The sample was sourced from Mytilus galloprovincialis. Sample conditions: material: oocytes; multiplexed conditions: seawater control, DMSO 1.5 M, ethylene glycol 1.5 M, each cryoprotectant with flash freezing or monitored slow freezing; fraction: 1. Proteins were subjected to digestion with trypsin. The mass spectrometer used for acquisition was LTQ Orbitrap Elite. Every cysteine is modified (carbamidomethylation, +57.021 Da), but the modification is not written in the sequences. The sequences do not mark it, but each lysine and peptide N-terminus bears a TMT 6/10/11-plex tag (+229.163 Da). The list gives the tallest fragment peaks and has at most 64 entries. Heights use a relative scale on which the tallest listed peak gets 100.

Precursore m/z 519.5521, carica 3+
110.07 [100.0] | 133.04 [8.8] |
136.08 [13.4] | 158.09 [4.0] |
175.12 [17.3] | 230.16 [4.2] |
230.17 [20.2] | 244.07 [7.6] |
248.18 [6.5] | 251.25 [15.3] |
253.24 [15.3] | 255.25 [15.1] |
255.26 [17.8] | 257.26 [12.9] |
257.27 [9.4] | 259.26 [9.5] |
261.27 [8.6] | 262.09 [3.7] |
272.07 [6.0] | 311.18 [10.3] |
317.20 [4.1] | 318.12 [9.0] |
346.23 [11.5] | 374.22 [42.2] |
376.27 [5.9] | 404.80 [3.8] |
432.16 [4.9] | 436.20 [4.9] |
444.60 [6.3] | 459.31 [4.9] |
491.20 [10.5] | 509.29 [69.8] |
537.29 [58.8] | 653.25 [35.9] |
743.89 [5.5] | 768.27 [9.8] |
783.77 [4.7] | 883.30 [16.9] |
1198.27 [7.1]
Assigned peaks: y1 (175.12) | y3 (436.20) | y5 (653.25) | y6 (768.27) | y7 (883.30) | b1 (317.20) | b2 (374.22) | b3 (537.29) | y1-NH3 (158.09) | y2-NH3 (318.12) | a2 (346.23) | a3 (509.29) | int CT-H2O (244.07) | int CT (262.09) | immonium H (110.07) | immonium C(cam) (133.04) | immonium Y (136.08) | intact tag (230.17)
Interpretation: SGYHDDGCTCR - 0.99
Modified residues: only the fixed ones; Elemental formula: C58[13C]4H94N19[15N]O23S2; Precursor error: -0.1 ppm; Intensity explained: 70%; Cleavages seen: 8 of 10; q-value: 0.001; Measured neutral mass: 1555.634 Da